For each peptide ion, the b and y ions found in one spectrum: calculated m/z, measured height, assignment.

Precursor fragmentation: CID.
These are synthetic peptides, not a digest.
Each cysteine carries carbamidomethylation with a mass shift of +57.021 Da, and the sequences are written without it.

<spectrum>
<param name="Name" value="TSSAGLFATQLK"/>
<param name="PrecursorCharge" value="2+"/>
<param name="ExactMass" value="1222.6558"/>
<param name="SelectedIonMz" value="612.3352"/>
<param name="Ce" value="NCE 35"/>
<peak_mz>189.087 260.197 276.119 347.156 388.255 404.178 410.750 439.261 474.779 489.303 517.262 518.295 560.340 561.811 664.330 707.409 735.367 820.493 836.415 877.514 948.551 964.473 1035.583 1077.557</peak_mz>
<i>0.06 0.10 0.03 0.06 0.14 0.05 0.03 0.05 0.01 0.45 0.21 0.20 0.51 0.16 0.12 1.00 0.18 0.22 0.08 0.55 0.16 0.10 0.26 0.17</i>
<ann>"b2" "y2" "b3" "b4" "y3" "b5" "y7++" "y8++" "y9++" "y4" "b6" "y10++" "y5" "y11++" "b7" "y6" "b8" "y7" "b9" "y8" "y9" "b10" "y10" "b11"</ann>
</spectrum>

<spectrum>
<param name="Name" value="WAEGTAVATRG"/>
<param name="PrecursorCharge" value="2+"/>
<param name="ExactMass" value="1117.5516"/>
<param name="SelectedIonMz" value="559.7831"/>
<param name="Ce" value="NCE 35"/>
<peak_mz>232.140 258.124 333.188 387.166 404.225 431.225 444.188 466.743 503.294 522.267 545.235 574.331 616.273 675.378 715.341 732.400 786.378 861.442 887.426 932.480</peak_mz>
<i>0.05 0.38 0.17 0.24 0.59 0.04 0.06 0.01 0.49 0.58 0.11 0.51 0.15 0.18 0.20 0.65 0.09 1.00 0.03 0.15</i>
<ann>"y2" "b2" "y3" "b3" "y4" "y9++" "b4" "y10++" "y5" "b10++" "b5" "y6" "b6" "y7" "b7" "y8" "b8" "y9" "b9" "y10"</ann>
</spectrum>

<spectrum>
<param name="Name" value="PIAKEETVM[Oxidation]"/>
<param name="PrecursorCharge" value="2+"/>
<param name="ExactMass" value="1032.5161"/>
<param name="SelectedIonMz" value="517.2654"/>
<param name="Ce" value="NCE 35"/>
<peak_mz>166.053 211.144 265.122 270.163 282.181 334.684 366.169 376.678 385.208 410.276 412.197 434.742 468.739 495.212 539.319 624.255 668.361 752.349 769.409 823.387 868.477 936.471</peak_mz>
<i>0.54 0.19 0.11 0.02 0.06 0.01 0.05 0.01 0.03 0.05 0.04 0.16 0.02 0.17 0.04 0.02 0.16 0.10 0.16 0.83 1.00 0.09</i>
<ann>"y1" "b2" "y2" "b5++" "b3" "b6++" "y3" "y6++" "b7++" "b4" "y7++" "b8++" "y8++" "y4" "b5" "y5" "b6" "y6" "b7" "y7" "b8" "y8"</ann>
</spectrum>

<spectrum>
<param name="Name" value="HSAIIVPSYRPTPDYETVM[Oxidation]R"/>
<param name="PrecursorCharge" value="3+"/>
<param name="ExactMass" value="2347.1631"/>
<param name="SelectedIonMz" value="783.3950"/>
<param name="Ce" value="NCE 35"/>
<peak_mz>225.098 296.135 409.219 522.303 562.814 621.372 710.391 767.904 814.376 815.880 864.406 913.957 970.483 1026.456 1027.025 1062.543 1106.059 1224.557</peak_mz>
<i>0.04 0.04 0.13 0.13 0.04 0.13 0.02 0.15 0.20 0.07 0.67 0.53 0.96 0.04 0.55 1.00 0.67 0.05</i>
<ann>"b2" "b3" "b4" "b5" "b10++" "b6" "b13++" "b14++" "y6" "y13++" "y14++" "b16++" "y16++" "y8" "y17++" "y18++" "y19++" "y10"</ann>
</spectrum>

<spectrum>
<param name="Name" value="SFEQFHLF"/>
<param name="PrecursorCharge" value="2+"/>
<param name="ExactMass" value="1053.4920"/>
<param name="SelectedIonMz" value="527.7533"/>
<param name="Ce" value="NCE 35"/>
<peak_mz>166.086 235.108 279.170 346.182 364.150 388.672 410.703 416.229 445.214 484.237 492.209 563.298 639.277 691.356 776.336 820.399 889.420</peak_mz>
<i>0.05 0.39 0.06 0.02 0.12 0.01 0.10 0.18 0.06 0.09 0.10 0.29 0.07 0.33 0.09 1.00 0.12</i>
<ann>"y1" "b2" "y2" "y5++" "b3" "b6++" "y6++" "y3" "b7++" "y7++" "b4" "y4" "b5" "y5" "b6" "y6" "b7"</ann>
</spectrum>

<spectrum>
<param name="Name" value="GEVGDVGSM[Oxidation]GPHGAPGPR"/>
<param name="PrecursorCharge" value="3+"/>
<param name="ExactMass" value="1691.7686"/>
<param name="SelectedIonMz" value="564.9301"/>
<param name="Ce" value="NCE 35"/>
<peak_mz>187.071 272.172 286.140 343.161 346.185 394.712 423.222 426.246 458.188 497.283 540.256 554.305 557.257 568.767 614.278 618.301 675.815 704.325 711.309 753.860 788.416 845.438 848.345</peak_mz>
<i>0.04 0.02 0.05 0.03 0.01 0.01 0.06 0.05 0.04 0.10 0.10 0.05 0.13 0.06 0.02 0.28 0.12 1.00 0.01 0.29 0.01 0.01 0.01</i>
<ann>"b2" "y2" "b3" "b4" "y7++" "y8++" "y9++" "y4" "b5" "y5" "y11++" "y6" "b6" "y12++" "b7" "y13++" "y14++" "y15++" "b16++" "y16++" "y8" "y9" "b9"</ann>
</spectrum>

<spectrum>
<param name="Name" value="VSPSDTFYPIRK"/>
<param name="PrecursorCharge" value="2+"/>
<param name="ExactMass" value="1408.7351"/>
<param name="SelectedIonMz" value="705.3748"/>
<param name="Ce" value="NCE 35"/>
<peak_mz>303.214 462.769 486.219 513.351 520.282 563.798 612.325 632.322 655.841 676.414 734.336 823.482 897.399 924.530 1039.557 1126.589 1223.642 1263.637</peak_mz>
<i>0.02 0.01 0.02 0.26 0.02 0.02 1.00 0.02 0.23 0.17 0.02 0.08 0.06 0.14 0.04 0.03 0.07 0.01</i>
<ann>"y2" "y7++" "b5" "y4" "y8++" "y9++" "y10++" "b11++" "y11++" "y5" "b7" "y6" "b8" "y7" "y8" "y9" "y10" "b11"</ann>
</spectrum>

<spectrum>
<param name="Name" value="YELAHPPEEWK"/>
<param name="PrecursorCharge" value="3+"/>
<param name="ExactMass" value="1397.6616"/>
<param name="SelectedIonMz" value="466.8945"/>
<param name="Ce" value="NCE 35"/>
<peak_mz>293.113 333.192 393.195 406.197 497.243 533.746 553.785 614.293 618.306 785.383</peak_mz>
<i>0.16 0.07 0.14 0.02 0.09 0.05 1.00 0.04 0.18 0.07</i>
<ann>"b2" "y2" "y6++" "b3" "y8++" "b9++" "y9++" "b5" "y10++" "y6"</ann>
</spectrum>

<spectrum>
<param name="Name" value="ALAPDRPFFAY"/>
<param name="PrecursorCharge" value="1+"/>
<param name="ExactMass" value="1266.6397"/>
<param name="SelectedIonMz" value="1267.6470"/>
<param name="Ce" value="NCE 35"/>
<peak_mz>624.346 644.308 800.409 868.468 1012.489 1015.536 1083.526 1086.573 1196.610</peak_mz>
<i>0.16 0.06 1.00 0.03 0.14 0.08 0.08 0.19 0.02</i>
<ann>"b6" "y5" "y6" "b8" "y8" "b9" "y9" "b10" "y10"</ann>
</spectrum>

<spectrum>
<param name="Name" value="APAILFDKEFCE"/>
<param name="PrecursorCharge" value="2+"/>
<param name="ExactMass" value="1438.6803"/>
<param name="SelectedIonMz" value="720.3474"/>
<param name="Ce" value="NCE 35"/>
<peak_mz>240.134 308.091 353.218 414.166 428.750 455.159 466.302 487.700 493.271 544.242 566.805 584.202 600.784 613.371 636.302 646.821 684.829 712.297 728.398 827.324 856.493 974.392 985.535 1087.476 1132.604 1200.561 1271.598 1292.634</peak_mz>
<i>0.06 0.18 0.14 0.02 0.02 0.07 0.19 0.01 0.01 0.04 0.04 0.04 0.04 0.21 0.08 1.00 0.21 0.36 0.06 0.30 0.04 0.67 0.12 0.48 0.34 0.08 0.04 0.12</i>
<ann>"b3" "y2" "b4" "y6++" "b8++" "y3" "b5" "y7++" "b9++" "y8++" "b10++" "y4" "y9++" "b6" "y10++" "b11++" "y11++" "y5" "b7" "y6" "b8" "y7" "b9" "y8" "b10" "y9" "y10" "b11"</ann>
</spectrum>